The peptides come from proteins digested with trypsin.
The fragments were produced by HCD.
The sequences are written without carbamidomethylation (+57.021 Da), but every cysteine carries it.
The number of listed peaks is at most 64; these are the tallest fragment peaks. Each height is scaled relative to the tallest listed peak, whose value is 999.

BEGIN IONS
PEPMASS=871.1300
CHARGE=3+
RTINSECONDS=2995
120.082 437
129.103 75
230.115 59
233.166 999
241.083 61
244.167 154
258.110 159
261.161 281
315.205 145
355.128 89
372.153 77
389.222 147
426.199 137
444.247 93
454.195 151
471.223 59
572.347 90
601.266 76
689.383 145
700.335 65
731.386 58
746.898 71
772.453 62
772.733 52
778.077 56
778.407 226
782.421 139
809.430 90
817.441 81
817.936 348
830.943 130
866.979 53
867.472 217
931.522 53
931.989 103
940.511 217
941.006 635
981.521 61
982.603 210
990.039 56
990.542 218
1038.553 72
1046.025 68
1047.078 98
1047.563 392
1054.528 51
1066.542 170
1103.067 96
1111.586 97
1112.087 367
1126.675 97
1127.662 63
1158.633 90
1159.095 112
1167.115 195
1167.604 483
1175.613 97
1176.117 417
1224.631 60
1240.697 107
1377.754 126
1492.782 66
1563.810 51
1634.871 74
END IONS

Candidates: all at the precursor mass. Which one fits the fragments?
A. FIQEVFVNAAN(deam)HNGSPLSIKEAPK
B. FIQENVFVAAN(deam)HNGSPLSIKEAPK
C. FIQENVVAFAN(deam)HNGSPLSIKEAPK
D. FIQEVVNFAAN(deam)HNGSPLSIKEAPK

Best fit: B
Matched b and y ions per candidate: 20 for A, 24 for B, 21 for C and 20 for D.

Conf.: 99%
Ion assignments:
mz,ion
244.167,y2
315.205,y3
444.247,y4
572.347,y5
772.453,y7
982.603,y9
1126.675,y11
1240.697,y12
1377.754,y13
689.383,y13^2
1492.782,y14
746.898,y14^2
1563.810,y15
782.421,y15^2
1634.871,y16
817.936,y16^2
867.472,y17^2
941.006,y18^2
990.542,y19^2
1047.563,y20^2
1112.087,y21^2
1176.117,y22^2
261.161,b2
389.222,b3
731.386,b6
129.103,y1-18
809.430,y16-17^2
931.989,y18-18^2
981.521,y19-18^2
1038.553,y20-18^2
1103.067,y21-18^2
1167.115,y22-18^2
1167.604,y22-17^2
1175.613,b22-18^2
1224.631,b23-17^2
233.166,a2
230.115,int QE-28
258.110,int QE
372.153,int QEN
471.223,int QENV
120.082,imm F